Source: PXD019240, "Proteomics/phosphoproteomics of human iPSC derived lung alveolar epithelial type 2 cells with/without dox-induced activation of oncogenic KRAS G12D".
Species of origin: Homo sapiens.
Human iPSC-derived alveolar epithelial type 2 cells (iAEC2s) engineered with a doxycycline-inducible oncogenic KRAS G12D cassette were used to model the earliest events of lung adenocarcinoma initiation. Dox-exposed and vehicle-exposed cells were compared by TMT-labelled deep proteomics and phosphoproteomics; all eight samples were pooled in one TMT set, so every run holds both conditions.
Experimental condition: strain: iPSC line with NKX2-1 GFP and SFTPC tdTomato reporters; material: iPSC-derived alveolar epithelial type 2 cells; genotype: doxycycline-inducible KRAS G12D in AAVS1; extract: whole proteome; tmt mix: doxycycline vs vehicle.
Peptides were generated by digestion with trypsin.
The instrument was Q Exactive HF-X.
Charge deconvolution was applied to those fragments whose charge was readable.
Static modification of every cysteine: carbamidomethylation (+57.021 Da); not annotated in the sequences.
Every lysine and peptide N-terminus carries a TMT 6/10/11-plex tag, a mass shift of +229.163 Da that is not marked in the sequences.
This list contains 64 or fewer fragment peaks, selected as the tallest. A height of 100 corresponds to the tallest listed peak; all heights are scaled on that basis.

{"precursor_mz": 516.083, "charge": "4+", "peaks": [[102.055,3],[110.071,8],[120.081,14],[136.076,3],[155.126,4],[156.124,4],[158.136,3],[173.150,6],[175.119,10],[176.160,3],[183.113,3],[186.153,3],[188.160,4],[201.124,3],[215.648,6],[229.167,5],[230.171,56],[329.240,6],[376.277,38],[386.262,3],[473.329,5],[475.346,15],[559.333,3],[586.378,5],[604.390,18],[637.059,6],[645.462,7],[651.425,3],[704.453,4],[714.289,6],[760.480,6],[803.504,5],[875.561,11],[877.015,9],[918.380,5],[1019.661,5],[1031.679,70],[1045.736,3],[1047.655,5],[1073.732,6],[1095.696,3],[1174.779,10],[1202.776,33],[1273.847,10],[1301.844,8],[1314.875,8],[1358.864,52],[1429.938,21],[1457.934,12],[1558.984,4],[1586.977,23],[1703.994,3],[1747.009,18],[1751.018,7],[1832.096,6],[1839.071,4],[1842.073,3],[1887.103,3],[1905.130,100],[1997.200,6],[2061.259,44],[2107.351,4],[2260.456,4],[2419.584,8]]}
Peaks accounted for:
376.277 → y1 +K
475.346 → y2 +V
604.390 → y3 +E
760.480 → y5 +GV
1073.732 → b3 +KKE
1202.776 → b4 +E
1301.844 → b5 +V
651.425 → b5(2+)
1358.864 → b6 +G
1457.934 → b7 +V
1586.977 → b8 +E
586.378 → y3-18
1045.736 → a3
1174.779 → a4
1273.847 → a5
1429.938 → a7
1558.984 → a8
102.055 → imm. E
230.171 → cleaved tag
Rank 1: KKEEVGVEVK
P(correct): 99%
Modifications: only the fixed ones
Elemental formula: C82[13C]16H169N17[15N]4O25
Monoisotopic mass: 2060.3017 Da
Matched intensity: 42%
Protein: F-box only protein 21 (FBXO21, O94952)
Position in protein: 482-491
Residues the ladder does not order: K1-E3